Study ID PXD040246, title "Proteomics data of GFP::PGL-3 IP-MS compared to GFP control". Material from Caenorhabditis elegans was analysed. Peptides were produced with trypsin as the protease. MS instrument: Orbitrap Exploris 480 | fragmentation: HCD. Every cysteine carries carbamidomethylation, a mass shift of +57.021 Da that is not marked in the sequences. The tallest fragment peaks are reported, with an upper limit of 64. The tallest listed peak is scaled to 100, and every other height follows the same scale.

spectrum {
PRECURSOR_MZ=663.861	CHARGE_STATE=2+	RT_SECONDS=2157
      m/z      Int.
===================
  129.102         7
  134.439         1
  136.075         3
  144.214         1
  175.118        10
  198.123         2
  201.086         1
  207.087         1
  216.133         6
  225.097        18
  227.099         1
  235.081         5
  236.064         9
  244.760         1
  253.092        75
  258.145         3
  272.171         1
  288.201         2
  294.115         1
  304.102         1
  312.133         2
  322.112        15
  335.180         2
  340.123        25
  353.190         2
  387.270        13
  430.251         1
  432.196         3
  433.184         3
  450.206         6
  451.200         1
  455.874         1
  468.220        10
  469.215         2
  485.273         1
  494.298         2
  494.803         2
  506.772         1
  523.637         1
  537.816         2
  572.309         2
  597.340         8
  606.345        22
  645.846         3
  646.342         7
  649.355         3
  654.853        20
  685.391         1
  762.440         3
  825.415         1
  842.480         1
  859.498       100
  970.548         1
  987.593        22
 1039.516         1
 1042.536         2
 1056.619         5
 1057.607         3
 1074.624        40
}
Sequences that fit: {"DHSKPLFDVIR": "99%"}
PTMs: none | Elemental formula: C60H95N17O17 | Calculated monoisotopic mass: 1325.7092 Da | Bonds covered: 9 of 10 | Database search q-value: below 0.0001 | From protein: Eukaryotic translation initiation factor 4E-1 (ife-1, O45551)
Peak labels: y1+ (175.118) | y2+ (288.201) | y3+ (387.270) | y6+ (762.440) | y7+ (859.498) | y7++ (430.251) | y8+ (987.593) | y8++ (494.298) | y9+ (1074.624) | y9++ (537.816) | y10++ (606.345) | b2+ (253.092) | b3+ (340.123) | b4+ (468.220) | b7+ (825.415) | b9+ (1039.516) | y4-NH3+ (485.273) | y9-H2O+ (1056.619) | y9-NH3+ (1057.607) | y10-H2O++ (597.340) | b2-H2O+ (235.081) | b3-H2O+ (322.112) | b4-H2O+ (450.206) | a2+ (225.097) | parent-H2O++ (654.853) | int. SK-H2O (198.123) | int. SK (216.133) | int. HSK-H2O (335.180) | int. HSK (353.190) | int. PLFDVI (685.391) | y8++ 13C (494.803)